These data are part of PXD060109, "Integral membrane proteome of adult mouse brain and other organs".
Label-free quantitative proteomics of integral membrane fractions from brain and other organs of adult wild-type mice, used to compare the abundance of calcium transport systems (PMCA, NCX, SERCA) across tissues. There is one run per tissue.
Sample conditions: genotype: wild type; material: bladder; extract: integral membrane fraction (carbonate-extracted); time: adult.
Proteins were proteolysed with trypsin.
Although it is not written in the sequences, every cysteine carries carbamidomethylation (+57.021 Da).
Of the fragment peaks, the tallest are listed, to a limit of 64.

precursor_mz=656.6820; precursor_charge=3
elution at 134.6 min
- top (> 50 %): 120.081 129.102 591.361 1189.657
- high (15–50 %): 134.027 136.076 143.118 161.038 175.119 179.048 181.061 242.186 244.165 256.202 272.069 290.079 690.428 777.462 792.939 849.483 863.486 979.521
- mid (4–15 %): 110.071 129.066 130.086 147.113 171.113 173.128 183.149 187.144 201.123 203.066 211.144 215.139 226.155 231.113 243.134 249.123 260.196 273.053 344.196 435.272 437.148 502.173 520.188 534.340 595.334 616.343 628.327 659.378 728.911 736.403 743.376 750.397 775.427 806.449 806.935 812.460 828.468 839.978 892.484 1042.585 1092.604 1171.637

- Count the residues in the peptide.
  It contains 17 residues.

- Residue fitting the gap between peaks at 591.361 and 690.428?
  Measured gap 99.067 versus residue mass 99.068: a match to valine (V).

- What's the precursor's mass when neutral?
  1967.024 Da, which is the difference m/z − 1.00728 multiplied by 3.

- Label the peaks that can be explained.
  120.081: imm F, 173.128: int(IS-28), 175.119: y1, 183.149: int(PI-28), 187.144: int(TL-28), 201.123: int(IS), 203.066: int(SD), 211.144: int(PI), 215.139: int(TL), 226.155: int(KP), 231.113: int(FT-18), 242.186: int(LK), 249.123: int(FT), 272.069: b2-18, 273.053: b2-17, 290.079: b2, 435.272: y3, 437.148: b3, 520.188: b4-18, 534.340: y4, 591.361: y5, 595.334: y11^2+, 659.378: y12^2+, 690.428: y6, 777.462: y7, 839.978: y15^2+, 892.484: y8, 979.521: y9, 1092.604: y10, 1171.637: y11-18, 1189.657: y11

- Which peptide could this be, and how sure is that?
  #1 CQ[+0.9840]FTLKPISDSVGVFLR | 0.99

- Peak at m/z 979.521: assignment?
  m/z 979.521 is assigned as y9, that is, the last 9 residues (SDSVGVFLR), charge 1+.